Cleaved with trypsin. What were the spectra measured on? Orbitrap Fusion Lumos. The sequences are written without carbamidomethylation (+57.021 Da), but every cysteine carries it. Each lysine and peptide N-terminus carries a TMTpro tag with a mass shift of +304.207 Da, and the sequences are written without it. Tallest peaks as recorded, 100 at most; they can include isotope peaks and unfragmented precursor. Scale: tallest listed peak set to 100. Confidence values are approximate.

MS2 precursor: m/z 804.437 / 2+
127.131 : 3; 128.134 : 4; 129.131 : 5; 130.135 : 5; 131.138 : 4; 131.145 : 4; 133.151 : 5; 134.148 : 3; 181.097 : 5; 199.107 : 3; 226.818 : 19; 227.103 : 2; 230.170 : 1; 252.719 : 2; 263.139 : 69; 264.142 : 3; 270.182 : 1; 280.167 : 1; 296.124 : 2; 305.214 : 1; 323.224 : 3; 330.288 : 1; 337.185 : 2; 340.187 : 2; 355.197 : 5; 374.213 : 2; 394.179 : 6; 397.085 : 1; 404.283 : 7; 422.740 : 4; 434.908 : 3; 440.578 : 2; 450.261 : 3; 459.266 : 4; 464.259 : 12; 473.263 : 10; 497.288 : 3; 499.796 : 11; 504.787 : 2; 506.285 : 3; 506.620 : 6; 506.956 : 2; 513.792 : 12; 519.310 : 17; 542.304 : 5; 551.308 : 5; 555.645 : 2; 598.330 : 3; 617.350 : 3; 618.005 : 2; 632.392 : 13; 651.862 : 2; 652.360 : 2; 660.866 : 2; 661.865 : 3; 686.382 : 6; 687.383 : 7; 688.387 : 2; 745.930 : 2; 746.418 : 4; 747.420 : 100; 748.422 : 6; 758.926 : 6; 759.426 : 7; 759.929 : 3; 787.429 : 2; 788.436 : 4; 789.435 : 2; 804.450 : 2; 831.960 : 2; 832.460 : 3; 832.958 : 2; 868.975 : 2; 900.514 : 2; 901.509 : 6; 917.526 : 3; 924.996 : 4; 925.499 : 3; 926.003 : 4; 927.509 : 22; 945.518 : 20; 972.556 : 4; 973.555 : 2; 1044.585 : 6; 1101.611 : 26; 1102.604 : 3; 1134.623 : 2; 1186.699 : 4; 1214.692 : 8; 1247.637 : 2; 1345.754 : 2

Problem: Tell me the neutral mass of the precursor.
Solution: It comes to 1606.859 Da, via (m/z − 1.00728) × 2.

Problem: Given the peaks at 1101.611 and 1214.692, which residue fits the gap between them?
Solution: The gap amounts to 113.081; the matching residue is leucine or isoleucine (L/I) at residue mass 113.084.

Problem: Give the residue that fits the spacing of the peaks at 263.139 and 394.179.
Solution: Gap of 131.040 observed, consistent with residue mass 131.040 for methionine (M).

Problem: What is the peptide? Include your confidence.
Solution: VDIDPTVGLMPF
Est. probability: 99%

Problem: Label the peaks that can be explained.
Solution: 747.42 b4 | 263.14 y2 | 1101.61 b8 | 927.51 b6-18 | 945.52 b6 | 519.31 b2 | 632.39 b3 | 1214.69 b9 | 404.28 b1 | 748.42 b4 M+1 | 1044.59 b7 | 394.18 y3 | 355.20 internal PTVG | 129.13 reporter ion | 133.15 reporter ion | 181.10 internal PT-18 | 130.14 reporter ion | 131.15 reporter ion | 131.14 reporter ion | 128.13 reporter ion | 1186.70 a9 | 127.13 reporter ion | 199.11 internal PT | 134.15 reporter ion | 264.14 y2 M+1 | 917.53 a6 | 305.21 cleaved tag | 270.18 internal VGL

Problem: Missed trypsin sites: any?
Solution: Count: 0.